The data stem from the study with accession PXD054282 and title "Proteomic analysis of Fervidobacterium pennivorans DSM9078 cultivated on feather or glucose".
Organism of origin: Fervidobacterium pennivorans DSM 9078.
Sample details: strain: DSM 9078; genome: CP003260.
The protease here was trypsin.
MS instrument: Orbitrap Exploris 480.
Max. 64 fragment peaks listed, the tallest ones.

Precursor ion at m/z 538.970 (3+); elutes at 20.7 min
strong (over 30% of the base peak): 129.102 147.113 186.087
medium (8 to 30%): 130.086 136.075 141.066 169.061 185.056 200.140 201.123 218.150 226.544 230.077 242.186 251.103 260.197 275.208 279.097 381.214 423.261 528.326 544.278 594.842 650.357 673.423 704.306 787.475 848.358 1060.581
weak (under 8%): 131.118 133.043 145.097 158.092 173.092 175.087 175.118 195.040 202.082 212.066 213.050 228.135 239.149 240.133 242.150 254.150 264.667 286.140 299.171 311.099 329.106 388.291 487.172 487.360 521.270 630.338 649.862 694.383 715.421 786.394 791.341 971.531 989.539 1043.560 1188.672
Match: ANLQKAW[Oxidation]NGEVLKK
Probability correct: 75%
Next best: nothing close
Observed mass: 1613.888 Da
Marked peaks: 129.102 -> y1-H2O; 147.113 -> y1; 186.087 -> b2; 130.086 -> y1-NH3; 169.061 -> b2-NH3; 1060.581 -> y9; 650.357 -> y11-NH3++; 275.208 -> y2; 594.842 -> y10++; 673.423 -> y6; 487.360 -> y4; 388.291 -> y3; 299.171 -> b3; 649.862 -> y11-H2O++; 158.092 -> a2; 286.140 -> internal GEV; 971.531 -> y8-H2O; 1188.672 -> y10; 1043.560 -> y9-NH3; 989.539 -> y8